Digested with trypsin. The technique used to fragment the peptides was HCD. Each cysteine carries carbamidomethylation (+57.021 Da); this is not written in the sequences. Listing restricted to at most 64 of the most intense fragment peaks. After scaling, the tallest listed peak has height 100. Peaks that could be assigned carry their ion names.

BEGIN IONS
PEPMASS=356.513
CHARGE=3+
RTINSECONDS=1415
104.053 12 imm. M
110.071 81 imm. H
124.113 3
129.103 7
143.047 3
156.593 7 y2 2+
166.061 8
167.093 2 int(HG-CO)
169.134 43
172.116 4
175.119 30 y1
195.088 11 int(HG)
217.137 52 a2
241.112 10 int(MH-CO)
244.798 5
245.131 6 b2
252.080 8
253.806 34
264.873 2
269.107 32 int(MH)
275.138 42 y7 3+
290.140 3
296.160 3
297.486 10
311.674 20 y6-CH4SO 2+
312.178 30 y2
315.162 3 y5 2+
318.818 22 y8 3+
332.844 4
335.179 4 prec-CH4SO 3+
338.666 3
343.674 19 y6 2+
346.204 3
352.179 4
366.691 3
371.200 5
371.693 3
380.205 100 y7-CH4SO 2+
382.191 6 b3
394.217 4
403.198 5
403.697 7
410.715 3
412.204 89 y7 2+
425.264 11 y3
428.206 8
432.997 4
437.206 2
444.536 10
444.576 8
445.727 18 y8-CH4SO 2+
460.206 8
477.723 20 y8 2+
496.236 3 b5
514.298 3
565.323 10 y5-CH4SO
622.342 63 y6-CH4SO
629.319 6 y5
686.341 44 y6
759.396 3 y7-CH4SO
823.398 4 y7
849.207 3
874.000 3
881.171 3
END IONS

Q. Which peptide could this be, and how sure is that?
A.
  IMHGGM(ox)IHR, near certain, 99%